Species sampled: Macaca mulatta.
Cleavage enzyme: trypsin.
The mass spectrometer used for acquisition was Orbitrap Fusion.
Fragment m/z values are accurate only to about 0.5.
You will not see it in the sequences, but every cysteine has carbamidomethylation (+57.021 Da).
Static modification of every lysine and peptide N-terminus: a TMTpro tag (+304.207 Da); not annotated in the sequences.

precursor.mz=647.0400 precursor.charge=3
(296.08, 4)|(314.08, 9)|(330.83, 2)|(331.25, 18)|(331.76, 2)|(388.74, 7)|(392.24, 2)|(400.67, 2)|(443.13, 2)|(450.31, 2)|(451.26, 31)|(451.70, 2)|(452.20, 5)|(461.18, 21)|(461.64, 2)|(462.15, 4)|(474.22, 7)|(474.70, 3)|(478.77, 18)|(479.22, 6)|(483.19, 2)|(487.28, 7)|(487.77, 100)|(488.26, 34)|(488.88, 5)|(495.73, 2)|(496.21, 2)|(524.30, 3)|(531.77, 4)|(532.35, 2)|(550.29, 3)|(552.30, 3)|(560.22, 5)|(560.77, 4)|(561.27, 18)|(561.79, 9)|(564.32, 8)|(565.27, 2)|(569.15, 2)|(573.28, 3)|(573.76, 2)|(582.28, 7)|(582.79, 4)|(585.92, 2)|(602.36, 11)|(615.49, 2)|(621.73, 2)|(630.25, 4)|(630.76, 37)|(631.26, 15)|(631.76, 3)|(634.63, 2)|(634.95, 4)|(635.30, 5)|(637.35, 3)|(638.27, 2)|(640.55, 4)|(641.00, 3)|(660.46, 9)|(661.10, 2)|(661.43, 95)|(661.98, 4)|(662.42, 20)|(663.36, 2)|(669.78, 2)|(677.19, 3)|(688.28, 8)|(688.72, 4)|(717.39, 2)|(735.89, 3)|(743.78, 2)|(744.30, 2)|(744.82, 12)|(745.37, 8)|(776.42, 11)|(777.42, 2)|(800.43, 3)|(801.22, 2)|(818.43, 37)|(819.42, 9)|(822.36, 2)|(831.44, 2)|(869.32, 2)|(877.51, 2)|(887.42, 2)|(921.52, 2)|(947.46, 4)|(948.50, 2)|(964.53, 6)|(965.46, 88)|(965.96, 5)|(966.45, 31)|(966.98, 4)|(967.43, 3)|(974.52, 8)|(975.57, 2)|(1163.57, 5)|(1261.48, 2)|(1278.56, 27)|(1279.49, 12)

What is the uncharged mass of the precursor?
1938.098 Da; that is (m/z − 1.00728) times 3.

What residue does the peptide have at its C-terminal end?
Lysine, symbol K.

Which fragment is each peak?
451.26 y1
564.32 y2
661.43 y3
331.25 y3++
776.42 y4
877.51 y5
974.52 y6
487.77 y6++
561.27 y7++
392.24 b1
602.36 b3
717.39 b4
818.43 b5
965.46 b6
531.77 b7++
1163.57 b8
582.28 b8++
1278.56 b9
688.28 b10++
744.82 b11++
478.77 y6-H2O++
660.46 y9-H2O++
800.43 b5-H2O
947.46 b6-H2O
630.76 b9-H2O++
461.18 a2
565.27 y2 isotope
777.42 y4 isotope
819.42 b5 isotope
948.50 b6-H2O isotope
975.57 y6 isotope
1279.49 b9 isotope

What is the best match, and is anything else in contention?
SPIDTFPTDPIK
Confidence in the match: very high
Other possibilities: none

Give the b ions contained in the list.
b1, b3, b4, b5, b6, b7, b8, b9, b10 and b11.

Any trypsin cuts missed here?
Missed cleavages: none.

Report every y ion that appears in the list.
y1, y2, y3, y4, y5, y6 and y7.

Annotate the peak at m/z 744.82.
You are looking at b11++ at m/z 744.82, which corresponds to the first 11 residues (SPIDTFPTDPI), charge 2+.